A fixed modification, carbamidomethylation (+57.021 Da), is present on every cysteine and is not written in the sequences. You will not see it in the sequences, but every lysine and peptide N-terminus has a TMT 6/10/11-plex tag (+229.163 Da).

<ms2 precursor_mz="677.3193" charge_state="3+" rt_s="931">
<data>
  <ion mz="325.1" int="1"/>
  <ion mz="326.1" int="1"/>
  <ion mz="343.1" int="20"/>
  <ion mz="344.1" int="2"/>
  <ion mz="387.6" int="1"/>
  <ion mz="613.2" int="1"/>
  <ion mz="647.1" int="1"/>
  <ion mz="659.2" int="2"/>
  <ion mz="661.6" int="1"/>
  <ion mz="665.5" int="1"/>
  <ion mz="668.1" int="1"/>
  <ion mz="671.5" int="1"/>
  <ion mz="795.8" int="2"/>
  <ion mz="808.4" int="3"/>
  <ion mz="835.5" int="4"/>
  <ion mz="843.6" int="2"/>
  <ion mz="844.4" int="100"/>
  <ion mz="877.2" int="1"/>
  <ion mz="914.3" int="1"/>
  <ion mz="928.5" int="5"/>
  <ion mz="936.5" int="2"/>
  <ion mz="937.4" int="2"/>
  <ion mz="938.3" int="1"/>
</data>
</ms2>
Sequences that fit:
1) NGSFGGQYSECRDPAR - probable, 90%
Modified residues: only the fixed ones | Theoretical neutral mass: 2028.9275 Da | Bonds covered: 2 of 15 | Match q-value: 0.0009 | Species: Homo sapiens | Stretches of unproven order: N1-D13, P14-A15
Ions assigned: {"343.1": "y(3)", "928.5": "b(15)(2+)"}

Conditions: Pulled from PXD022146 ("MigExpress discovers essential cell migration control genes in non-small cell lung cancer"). Taxonomy: Homo sapiens. Conditions of this sample: material: cultured cells (cell lysate); medium: RPMI with 10% FBS. Proteolysis: trypsin. Run on Orbitrap Fusion Lumos, fragmented with CID. Fragments were measured at unit resolution, so match them within 0.5 m/z.